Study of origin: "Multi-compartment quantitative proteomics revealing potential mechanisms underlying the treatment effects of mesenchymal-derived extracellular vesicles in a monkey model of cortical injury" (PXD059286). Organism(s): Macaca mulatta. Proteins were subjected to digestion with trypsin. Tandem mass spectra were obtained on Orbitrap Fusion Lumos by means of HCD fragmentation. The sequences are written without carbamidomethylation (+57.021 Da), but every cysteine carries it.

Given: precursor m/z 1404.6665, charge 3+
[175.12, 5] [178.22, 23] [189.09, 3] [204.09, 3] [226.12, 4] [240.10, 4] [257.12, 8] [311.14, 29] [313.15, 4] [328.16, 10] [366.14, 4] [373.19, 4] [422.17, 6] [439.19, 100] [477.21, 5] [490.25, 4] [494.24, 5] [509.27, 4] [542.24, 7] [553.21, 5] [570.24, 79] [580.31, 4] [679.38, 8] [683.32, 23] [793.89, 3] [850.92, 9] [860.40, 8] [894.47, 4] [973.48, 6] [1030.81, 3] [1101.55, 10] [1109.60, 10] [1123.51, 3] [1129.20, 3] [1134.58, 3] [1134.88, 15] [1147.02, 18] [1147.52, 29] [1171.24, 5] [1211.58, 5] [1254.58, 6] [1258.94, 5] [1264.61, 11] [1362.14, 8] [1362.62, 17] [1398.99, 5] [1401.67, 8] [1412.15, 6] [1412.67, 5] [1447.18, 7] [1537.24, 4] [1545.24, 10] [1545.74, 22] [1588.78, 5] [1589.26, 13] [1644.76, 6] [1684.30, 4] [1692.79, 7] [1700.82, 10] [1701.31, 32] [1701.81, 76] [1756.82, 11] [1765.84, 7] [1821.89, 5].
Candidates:
* (pyro)-QAQQMIQPQSPVAVSQSKPGCYDNGKHYQINQQWER: 0.99
Calculated mass: 4210.9701 Da
Precursor mass error: +1.8 ppm
Share of listed intensity explained: 78%
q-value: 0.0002
Observed mass: 4210.978 Da
Residues the ladder does not order: Q1-Q3, P8-Q9, P11-V12, A13-V14, S15-Q16, S17-K18, P19-D23, G25-K26, N31-Q33, W34-E35
Peaks accounted for:
  175.12 y1
  226.12 int(QP)
  257.12 int(QQ)
  311.14 b3
  328.16 int(AQQ)
  373.19 int(QMI)
  422.17 b4-NH3
  439.19 b4
  490.25 y3
  509.27 int(PQSPV)
  542.24 a5
  553.21 b5-NH3
  570.24 b5
  580.31 int(PQSPVA)
  683.32 b6
  793.89 y12^2
  850.92 y13^2
  860.40 y6
  973.48 y7
  1101.55 y8
  1123.51 b10
  1147.02 y18^2
  1147.52 y18^2 isotope
  1254.58 y20^2
  1264.61 y9
  1362.14 y22^2
  1398.99 parent-NH3^3
  1401.67 y10
  1447.18 y24^2
  1545.24 y26^2
  1545.74 y26^2 isotope
  1588.78 y27^2
  1692.79 y29-NH3^2
  1700.82 y13
  1701.31 y29^2
  1701.81 y29^2 isotope
  1756.82 y30-NH3^2
  1821.89 y31^2